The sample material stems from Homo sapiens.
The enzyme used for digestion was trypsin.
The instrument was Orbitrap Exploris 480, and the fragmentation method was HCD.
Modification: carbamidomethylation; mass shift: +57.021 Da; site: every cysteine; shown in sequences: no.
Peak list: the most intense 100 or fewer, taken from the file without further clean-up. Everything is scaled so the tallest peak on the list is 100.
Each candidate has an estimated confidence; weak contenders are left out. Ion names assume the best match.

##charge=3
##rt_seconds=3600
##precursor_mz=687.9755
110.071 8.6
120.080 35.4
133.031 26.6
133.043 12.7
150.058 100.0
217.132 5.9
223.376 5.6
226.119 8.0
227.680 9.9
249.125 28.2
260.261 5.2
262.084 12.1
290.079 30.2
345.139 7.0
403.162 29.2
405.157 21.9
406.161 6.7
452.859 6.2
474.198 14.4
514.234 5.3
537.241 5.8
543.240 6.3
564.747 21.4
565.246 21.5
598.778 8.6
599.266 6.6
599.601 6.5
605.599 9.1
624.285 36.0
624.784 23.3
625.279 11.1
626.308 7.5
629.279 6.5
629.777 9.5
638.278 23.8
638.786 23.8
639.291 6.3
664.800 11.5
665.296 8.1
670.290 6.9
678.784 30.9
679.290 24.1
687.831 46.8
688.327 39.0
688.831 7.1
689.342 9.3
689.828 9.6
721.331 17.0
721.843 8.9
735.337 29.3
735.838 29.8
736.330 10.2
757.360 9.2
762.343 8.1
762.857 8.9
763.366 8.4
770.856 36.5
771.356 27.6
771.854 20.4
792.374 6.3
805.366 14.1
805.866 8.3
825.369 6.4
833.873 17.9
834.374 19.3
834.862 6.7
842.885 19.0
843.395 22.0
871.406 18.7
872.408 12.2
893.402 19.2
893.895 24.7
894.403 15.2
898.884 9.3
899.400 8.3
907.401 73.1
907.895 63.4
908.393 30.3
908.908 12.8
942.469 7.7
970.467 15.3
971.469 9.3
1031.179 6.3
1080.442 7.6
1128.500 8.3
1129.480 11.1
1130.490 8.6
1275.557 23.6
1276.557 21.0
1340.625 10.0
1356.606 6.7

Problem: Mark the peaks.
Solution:
m/z 150.058: y(1)
m/z 249.125: y(2)
m/z 664.800: y(12) 2+
m/z 721.331: y(13) 2+
m/z 290.079: b(2)
m/z 403.162: b(3)
m/z 474.198: b(4)
m/z 871.406: b(7)
m/z 598.778: b(10) 2+
m/z 678.784: b(11) 2+
m/z 735.337: b(12) 2+
m/z 770.856: b(13) 2+
m/z 842.885: b(15) 2+
m/z 907.401: b(16) 2+
m/z 805.366: b(14)-H2O 2+
m/z 833.873: b(15)-H2O 2+
m/z 133.043: a(1)
m/z 262.084: a(2)
m/z 345.139: int. ASGE
m/z 110.071: immonium H
m/z 120.080: immonium F
m/z 665.296: y(12) 2+ isotope
m/z 679.290: b(11) 2+ isotope
m/z 735.838: b(12) 2+ isotope
m/z 771.356: b(13) 2+ isotope
m/z 771.854: b(13) 2+ 2nd isotope
m/z 805.866: b(14)-H2O 2+ isotope
m/z 834.374: b(15)-H2O 2+ isotope
m/z 872.408: b(7) isotope
m/z 907.895: b(16) 2+ isotope
m/z 908.393: b(16) 2+ 2nd isotope

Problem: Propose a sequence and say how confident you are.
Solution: CELAFLHTSHCLASGEVM
Confidence: high, 99%

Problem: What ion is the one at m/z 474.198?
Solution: m/z 474.198 = b(4); the first 4 residues (CELA), charge 1+.